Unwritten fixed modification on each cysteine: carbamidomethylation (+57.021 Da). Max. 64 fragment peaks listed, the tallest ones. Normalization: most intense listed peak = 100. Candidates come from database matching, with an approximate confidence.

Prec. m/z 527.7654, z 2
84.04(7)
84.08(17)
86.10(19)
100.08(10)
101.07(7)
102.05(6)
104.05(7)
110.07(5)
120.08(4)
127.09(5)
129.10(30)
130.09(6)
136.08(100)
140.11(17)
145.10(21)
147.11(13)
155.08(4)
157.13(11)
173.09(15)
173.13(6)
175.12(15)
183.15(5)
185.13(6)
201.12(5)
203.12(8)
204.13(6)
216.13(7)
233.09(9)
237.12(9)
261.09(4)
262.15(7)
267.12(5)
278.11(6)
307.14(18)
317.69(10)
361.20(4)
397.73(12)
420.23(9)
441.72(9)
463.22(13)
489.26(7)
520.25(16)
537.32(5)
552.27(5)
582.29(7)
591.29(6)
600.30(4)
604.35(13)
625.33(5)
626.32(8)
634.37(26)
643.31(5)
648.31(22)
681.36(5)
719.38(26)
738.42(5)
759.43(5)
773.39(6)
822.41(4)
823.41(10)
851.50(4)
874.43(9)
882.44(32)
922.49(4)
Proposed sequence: ATYDK[Propionyl]LCK [90%]
Mods: propionylation on K5
Molecular formula: C46H75N11O15S
Theoretical neutral mass: 1053.5165 Da
Mass error: -0.2 ppm
Intensity explained: 48%
Bond coverage: 6 of 7
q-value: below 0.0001
Protein's organism: Homo sapiens
Order taken from the database: A1-T2
Ions assigned:
* 84.08 = imm(K-NH3)
* 86.10 = imm(L/I)
* 129.10 = y1-H2O
* 130.09 = y1-NH3
* 136.08 = imm(Y)
* 145.10 = a2
* 147.11 = y1
* 155.08 = b2-H2O
* 173.09 = b2
* 307.14 = y2
* 420.23 = y3
* 441.72 = y6++
* 463.22 = YDK[Propionyl] internal
* 604.35 = y4
* 719.38 = y5
* 882.44 = y6

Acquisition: Species listed for the study: Escherichia coli and Homo sapiens. The digest was prepared with trypsin. Instrument = Orbitrap Eclipse; fragmentation = HCD.